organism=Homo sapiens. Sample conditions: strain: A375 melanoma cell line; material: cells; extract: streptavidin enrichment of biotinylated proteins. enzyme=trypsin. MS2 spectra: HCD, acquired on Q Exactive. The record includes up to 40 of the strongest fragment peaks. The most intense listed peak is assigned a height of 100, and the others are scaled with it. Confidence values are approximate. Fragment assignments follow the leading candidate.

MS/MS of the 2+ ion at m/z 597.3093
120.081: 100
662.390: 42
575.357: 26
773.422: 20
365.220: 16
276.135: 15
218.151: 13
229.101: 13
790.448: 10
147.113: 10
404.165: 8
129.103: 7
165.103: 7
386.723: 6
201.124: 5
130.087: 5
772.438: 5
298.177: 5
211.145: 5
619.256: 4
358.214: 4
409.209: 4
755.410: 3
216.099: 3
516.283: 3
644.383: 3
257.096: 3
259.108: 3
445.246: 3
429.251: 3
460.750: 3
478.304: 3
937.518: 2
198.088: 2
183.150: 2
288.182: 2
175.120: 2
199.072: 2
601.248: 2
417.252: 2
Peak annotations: [(120.081, "immonium F"), (129.103, "y1-H2O"), (130.087, "y1-NH3"), (147.113, "y1"), (183.150, "internal-PL-CO"), (198.088, "internal-QS-H2O"), (201.124, "y2-NH3"), (211.145, "internal-PL"), (216.099, "internal-QS"), (218.151, "y2"), (229.101, "a2"), (257.096, "b2"), (276.135, "internal-FQ"), (288.182, "y5^2+"), (298.177, "internal-SPL"), (358.214, "internal-PLF"), (365.220, "y3"), (386.723, "y7-H2O^2+"), (404.165, "b3"), (429.251, "internal-PLFA"), (445.246, "internal-SPLF"), (460.750, "y8-NH3^2+"), (478.304, "y4"), (575.357, "y5"), (601.248, "b5-H2O"), (619.256, "b5"), (644.383, "y6-H2O"), (662.390, "y6"), (772.438, "y7-H2O"), (773.422, "y7-NH3"), (790.448, "y7"), (937.518, "y8")]
Matches:
1) C[Pyro-carbamidomethyl]LFQSPLFAK, 75%
2) something unlisted, 25%